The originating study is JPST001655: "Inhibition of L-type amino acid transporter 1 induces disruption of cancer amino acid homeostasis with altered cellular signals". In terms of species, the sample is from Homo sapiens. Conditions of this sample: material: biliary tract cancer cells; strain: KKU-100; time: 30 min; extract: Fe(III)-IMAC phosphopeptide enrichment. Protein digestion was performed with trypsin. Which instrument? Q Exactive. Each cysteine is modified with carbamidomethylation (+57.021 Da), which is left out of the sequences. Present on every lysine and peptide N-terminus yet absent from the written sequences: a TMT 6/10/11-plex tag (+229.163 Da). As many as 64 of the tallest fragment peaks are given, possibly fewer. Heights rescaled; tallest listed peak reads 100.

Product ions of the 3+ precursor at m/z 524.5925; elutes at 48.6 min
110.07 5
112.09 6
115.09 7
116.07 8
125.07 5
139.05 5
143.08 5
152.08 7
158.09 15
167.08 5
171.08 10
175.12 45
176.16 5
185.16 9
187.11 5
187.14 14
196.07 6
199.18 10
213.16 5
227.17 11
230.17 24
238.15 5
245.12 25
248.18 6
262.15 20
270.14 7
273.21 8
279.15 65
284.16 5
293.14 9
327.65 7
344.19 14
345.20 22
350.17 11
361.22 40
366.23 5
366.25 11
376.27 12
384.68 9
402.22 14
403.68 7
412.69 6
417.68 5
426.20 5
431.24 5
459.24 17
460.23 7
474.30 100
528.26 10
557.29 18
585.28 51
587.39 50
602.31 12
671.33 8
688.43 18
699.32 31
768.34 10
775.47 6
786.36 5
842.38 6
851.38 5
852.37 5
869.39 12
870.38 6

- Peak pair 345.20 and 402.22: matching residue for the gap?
  Gap 57.02: glycine (G), residue mass 57.02.

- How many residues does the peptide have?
  13 residues.

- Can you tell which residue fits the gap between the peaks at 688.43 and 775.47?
  Peak-to-peak difference 87.04; matches serine (S), residue mass 87.03.

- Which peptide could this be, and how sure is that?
  DGGS[+79.9663]GNSTIIVSR
ID confidence: 99%

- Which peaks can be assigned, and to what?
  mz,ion
112.09,R-NH3 immonium
158.09,y(1)-NH3
175.12,y(1)
185.16,IV-CO internal
187.11,VS internal
199.18,II-CO internal
213.16,IV internal
227.17,II internal
230.17,cleaved tag
245.12,y(2)-NH3
262.15,y(2)
344.19,y(3)-NH3
345.20,b(1)
361.22,y(3)
402.22,b(2)
431.24,a(3)
459.24,b(3)
474.30,y(4)
528.26,b(4)-H3PO4
585.28,b(5)-H3PO4
587.39,y(5)
688.43,y(6)
699.32,b(6)-H3PO4
775.47,y(7)
786.36,b(7)-H3PO4